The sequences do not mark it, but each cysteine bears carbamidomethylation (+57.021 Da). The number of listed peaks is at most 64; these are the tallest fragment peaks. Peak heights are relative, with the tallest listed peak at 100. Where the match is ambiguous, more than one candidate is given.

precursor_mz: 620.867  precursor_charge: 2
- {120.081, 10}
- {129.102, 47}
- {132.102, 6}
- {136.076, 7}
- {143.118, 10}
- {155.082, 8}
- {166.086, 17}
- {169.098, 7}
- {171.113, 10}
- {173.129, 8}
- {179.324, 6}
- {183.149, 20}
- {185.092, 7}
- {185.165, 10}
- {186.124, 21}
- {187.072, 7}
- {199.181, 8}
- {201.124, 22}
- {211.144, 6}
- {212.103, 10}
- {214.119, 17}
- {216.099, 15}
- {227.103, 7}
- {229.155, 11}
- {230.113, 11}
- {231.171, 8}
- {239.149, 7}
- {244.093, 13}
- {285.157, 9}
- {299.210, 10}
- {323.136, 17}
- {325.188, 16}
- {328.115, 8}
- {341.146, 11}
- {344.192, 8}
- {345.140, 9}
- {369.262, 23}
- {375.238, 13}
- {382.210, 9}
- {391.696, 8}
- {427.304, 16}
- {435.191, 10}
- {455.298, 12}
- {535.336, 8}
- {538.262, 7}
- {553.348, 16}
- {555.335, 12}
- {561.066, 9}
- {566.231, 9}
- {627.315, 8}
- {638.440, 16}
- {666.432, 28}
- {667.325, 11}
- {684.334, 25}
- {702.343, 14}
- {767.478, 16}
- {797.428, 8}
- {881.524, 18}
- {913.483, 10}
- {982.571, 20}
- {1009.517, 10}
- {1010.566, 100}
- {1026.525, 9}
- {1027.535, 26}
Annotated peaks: 1010.566 [b(9)], 666.432 [b(6)], 369.262 [b(3)], 982.571 [a(9)], 881.524 [b(8)], 553.348 [b(5)], 638.440 [a(6)], 767.478 [b(7)], 375.238 [b(7)-H2O²⁺], 345.140 [int TNE], 231.171 [y(2)], 535.336 [b(5)-H2O], 239.149 [b(2)-NH3], 132.102 [y(1)]
Best hit: RVLPSITNEVL
Probability: 99%
Not ruled out: none
Modified residues: none; Elemental formula: C55H97N15O17; Monoisotopic mass: 1239.7187 Da; Source protein: Mitochondrial prohibitin complex protein 1 (phb-1, Q9BKU4); Location: 120-130; Species: Caenorhabditis elegans

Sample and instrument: The sample was prepared from Caenorhabditis elegans. The sample: strain: syp-4::ha(ie29); gfp::cosa-1(meIs8); genotype: HA-tagged SYP-4, GFP-tagged COSA-1; material: meiotic nuclei from germline; time: young adult (48 hours after L1); medium: peptone-enriched nematode growth medium with E. coli OP50; treatment: bait: anti-HA antibody (SYP-4::HA); extract: anti-HA immunoprecipitation, in-gel digestion. Proteolysis: chymotrypsin.